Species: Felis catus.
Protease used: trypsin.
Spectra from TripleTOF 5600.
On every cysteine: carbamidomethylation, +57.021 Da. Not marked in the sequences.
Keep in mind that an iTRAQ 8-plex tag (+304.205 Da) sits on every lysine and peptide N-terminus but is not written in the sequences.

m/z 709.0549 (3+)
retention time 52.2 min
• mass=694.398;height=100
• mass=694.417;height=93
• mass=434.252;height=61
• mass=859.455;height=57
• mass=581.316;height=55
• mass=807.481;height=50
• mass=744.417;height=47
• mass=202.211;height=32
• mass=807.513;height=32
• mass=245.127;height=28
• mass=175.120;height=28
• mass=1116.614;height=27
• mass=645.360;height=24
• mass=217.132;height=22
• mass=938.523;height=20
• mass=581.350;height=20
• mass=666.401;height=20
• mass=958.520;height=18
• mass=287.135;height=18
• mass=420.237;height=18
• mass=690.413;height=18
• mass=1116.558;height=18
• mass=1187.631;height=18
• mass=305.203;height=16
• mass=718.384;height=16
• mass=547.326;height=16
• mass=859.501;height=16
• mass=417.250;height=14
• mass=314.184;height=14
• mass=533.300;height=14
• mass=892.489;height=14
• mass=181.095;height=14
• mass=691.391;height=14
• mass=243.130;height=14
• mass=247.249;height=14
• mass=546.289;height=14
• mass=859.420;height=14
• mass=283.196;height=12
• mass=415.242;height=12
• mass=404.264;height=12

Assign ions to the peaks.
[(175.120, "y1"), (287.135, "y2-17"), (417.250, "y3"), (434.252, "b1"), (546.289, "y4"), (581.316, "b2"), (645.360, "y5"), (666.401, "a3"), (694.417, "b3"), (744.417, "y6"), (807.481, "b4"), (859.455, "y7"), (938.523, "b5"), (958.520, "y8"), (1187.631, "y11")]

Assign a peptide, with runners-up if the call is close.
  EFILMAGTVDVVELER, probability 99%

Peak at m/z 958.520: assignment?
Ion: y8. m/z: 958.520. Corresponds to the last 8 residues (VDVVELER), charge 1+.